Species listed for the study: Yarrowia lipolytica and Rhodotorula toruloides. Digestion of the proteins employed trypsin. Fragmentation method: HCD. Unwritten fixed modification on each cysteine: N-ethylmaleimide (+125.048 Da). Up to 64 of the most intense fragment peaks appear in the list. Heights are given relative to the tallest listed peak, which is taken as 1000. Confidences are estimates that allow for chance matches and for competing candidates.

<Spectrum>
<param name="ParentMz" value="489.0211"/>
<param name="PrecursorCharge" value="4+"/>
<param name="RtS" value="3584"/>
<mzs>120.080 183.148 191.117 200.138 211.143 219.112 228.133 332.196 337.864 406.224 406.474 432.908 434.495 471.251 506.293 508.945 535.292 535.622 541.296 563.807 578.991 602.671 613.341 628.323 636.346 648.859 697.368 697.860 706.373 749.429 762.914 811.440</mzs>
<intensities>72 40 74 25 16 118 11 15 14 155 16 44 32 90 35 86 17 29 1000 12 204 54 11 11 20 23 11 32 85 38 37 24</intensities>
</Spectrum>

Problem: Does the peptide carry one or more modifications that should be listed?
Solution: No, nothing to report.

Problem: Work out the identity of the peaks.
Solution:
ion	m/z
F immonium	120.08
internal-LP-CO	183.15
a2	191.12
internal-LP	211.14
b2	219.11
b3	332.20
y9^3	337.86
y15^4	406.22
y15^4 isotope	406.47
y12^3	432.91
y16^4	434.50
y13^3	471.25
y9^2	506.29
y14^3	508.95
y15^3	541.30
y10^2	563.81
y16^3	578.99
y17^3	602.67
y11^2	613.34
y12^2	648.86
y13-H2O^2	697.37
y13-NH3^2	697.86
y13^2	706.37
y14^2	762.91
y15^2	811.44

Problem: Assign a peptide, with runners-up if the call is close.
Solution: FALPIDAVDTTRPRPAGR 0.99